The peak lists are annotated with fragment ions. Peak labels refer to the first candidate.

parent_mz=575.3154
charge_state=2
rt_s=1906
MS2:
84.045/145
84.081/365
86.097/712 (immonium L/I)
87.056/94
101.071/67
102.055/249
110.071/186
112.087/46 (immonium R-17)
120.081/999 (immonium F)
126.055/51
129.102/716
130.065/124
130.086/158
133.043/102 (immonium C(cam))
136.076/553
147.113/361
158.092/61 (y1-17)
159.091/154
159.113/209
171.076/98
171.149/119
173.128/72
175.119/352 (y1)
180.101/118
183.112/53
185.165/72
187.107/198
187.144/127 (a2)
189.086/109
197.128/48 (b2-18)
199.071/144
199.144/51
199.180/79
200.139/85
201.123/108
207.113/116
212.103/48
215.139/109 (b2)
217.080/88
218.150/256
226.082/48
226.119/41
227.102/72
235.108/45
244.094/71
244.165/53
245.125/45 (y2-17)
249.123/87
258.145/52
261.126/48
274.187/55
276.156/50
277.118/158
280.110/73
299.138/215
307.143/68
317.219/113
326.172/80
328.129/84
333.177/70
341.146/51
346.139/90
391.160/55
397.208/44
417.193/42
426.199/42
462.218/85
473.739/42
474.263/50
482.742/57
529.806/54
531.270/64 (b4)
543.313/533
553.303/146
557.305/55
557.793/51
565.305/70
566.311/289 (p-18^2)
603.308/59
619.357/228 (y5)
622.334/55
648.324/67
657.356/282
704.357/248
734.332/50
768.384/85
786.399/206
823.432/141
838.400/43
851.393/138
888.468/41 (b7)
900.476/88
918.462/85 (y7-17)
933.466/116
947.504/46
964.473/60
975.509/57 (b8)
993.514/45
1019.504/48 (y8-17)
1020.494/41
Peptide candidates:
  LTC[Carbamidomethyl]RPIFSR: 0.90
Modifications: carbamidomethylation on C3
Formula: C50H84N16O13S
Theoretical neutral mass: 1148.6124 Da
Error: +3.3 ppm
Bond coverage: 4 of 8
Protein match: protein-synthesizing GTPase (100123987, A0A7M7G8F3)
Position in protein: 310-318
Protein's organism: Nasonia vitripennis
Precursor neutral mass: 1148.616 Da
Order not shown by the fragments: L1-T2, C3-R4, P5-F7

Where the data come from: Taxon: Nasonia vitripennis. Proteins were subjected to digestion with trypsin. Instrument: Q Exactive HF.